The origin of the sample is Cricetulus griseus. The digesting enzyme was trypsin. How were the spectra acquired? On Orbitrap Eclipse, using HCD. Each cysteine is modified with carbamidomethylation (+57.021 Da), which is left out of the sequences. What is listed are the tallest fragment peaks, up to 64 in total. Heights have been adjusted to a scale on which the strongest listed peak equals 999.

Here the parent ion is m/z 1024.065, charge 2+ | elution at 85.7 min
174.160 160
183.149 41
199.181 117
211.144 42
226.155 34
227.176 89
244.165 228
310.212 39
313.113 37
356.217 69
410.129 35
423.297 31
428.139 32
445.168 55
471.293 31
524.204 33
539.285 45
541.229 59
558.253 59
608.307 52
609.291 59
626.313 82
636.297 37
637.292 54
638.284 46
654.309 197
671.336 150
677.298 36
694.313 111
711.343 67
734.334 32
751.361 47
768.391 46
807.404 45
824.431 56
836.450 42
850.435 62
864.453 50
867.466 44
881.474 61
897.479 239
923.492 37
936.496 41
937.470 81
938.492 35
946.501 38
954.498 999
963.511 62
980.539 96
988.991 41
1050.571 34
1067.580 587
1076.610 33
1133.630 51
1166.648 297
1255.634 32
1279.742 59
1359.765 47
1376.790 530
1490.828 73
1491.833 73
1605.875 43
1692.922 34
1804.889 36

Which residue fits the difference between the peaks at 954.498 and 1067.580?
The gap amounts to 113.082; the matching residue is leucine or isoleucine (L/I) at residue mass 113.084.

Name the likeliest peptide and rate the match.
LIESNNPIVLGPNNTNLPK
Match confidence: confident, 99%

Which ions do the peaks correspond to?
int(PI-28) = 183.149 | a2 = 199.181 | int(PI) = 211.144 | y2-18 = 226.155 | b2 = 227.176 | y2 = 244.165 | int(PIV) = 310.212 | b3 = 356.217 | int(PIVL) = 423.297 | int(ESNN) = 445.168 | y4 = 471.293 | b5-18 = 539.285 | b6-17 = 654.309 | b6 = 671.336 | b7-17 = 751.361 | b7 = 768.391 | b8-17 = 864.453 | b8 = 881.474 | y8 = 897.479 | y9-18 = 936.496 | y9-17 = 937.470 | y9 = 954.498 | b9-17 = 963.511 | b9 = 980.539 | y10-17 = 1050.571 | y10 = 1067.580 | b10-17 = 1076.610 | b11-17 = 1133.630 | y11 = 1166.648 | y12 = 1279.742 | y13-17 = 1359.765 | y13 = 1376.790 | y14 = 1490.828 | y14 isotope = 1491.833

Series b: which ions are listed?
b2, b3, b6, b7, b8 and b9.

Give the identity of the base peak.
Identity of m/z 954.498: y9 - the last 9 residues (GPNNTNLPK), charge 1+.